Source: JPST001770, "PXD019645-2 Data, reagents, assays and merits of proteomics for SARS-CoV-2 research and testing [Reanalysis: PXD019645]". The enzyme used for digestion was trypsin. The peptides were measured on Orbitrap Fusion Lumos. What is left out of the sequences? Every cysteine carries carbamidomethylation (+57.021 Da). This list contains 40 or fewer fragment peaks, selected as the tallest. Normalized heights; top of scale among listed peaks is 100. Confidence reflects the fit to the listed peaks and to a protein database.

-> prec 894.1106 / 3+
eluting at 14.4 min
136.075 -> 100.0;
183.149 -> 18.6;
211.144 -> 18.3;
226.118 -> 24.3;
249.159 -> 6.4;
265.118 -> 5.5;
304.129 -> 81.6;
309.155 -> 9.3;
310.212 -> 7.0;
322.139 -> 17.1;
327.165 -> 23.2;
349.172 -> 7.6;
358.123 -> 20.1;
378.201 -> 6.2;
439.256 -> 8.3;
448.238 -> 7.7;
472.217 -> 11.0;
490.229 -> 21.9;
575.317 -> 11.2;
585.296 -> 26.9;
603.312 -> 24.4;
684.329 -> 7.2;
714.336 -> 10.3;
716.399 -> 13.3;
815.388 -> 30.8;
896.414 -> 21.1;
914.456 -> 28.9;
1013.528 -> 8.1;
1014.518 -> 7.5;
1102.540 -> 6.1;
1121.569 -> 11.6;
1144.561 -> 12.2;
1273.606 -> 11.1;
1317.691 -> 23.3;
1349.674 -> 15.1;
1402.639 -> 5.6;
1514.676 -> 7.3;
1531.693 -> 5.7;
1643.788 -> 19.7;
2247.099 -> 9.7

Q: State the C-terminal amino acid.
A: K = lysine.

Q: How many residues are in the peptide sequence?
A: 23 residues.

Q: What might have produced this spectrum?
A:
  GTYLPQTYIIQEEMVVTEHVSDK (confidence 0.99)

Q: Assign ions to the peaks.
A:
ion	m/z
y3 +SDK	349.172
y4 +V	448.238
y5 +H	585.296
y6 +E	714.336
y7 +T	815.388
y8 +V	914.456
y9 +V	1013.528
y10 +M	1144.561
y11 +E	1273.606
y12 +E	1402.639
y14 +IQ	1643.788
b3 +GTY	322.139
b3-H2O	304.129
int LP-CO	183.149
int LP	211.144
int PQ	226.118
int TY	265.118
int PQT-H2O	309.155
int PQT	327.165
int TYL	378.201
int PQTY	490.229
int PQTYI	603.312
int PQTYII	716.399
imm(Y)	136.075

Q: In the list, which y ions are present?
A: y3, y4, y5, y6, y7, y8, y9, y10, y11, y12 and y14.